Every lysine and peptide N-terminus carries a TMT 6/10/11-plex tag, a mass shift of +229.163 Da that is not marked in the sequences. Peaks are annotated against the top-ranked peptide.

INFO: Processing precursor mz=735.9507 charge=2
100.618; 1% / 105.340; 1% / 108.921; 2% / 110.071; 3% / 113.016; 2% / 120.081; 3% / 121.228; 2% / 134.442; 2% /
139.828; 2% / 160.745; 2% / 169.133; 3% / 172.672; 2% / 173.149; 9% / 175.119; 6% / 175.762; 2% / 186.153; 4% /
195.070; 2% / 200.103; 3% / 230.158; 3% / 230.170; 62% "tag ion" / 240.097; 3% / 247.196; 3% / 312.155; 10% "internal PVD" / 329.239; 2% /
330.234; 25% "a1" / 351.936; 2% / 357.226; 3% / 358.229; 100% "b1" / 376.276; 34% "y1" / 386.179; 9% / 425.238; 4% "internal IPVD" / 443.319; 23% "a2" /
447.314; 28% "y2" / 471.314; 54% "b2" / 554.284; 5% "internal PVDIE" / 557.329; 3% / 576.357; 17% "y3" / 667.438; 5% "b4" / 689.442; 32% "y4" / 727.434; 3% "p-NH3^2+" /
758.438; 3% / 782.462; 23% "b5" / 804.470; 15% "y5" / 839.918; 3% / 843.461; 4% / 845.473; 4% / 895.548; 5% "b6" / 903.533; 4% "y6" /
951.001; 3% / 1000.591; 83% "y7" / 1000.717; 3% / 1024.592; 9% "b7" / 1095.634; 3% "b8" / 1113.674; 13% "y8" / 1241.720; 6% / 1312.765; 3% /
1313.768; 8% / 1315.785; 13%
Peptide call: QIPVDIEAK, 99%
Modified residues: only the fixed ones
Molecular formula: C61[13C]8H117N13[15N]2O19
Precursor mass error: +0.6 ppm
Share of listed intensity explained: 81%
Bond coverage: 8 of 8
Precursor neutral mass: 1469.887 Da
Stretches of unproven order: none

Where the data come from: The sample derives from Canis lupus familiaris. Conditions of this sample: strain: MDCK-II. The digestion used trypsin. The data come from Orbitrap Fusion Lumos.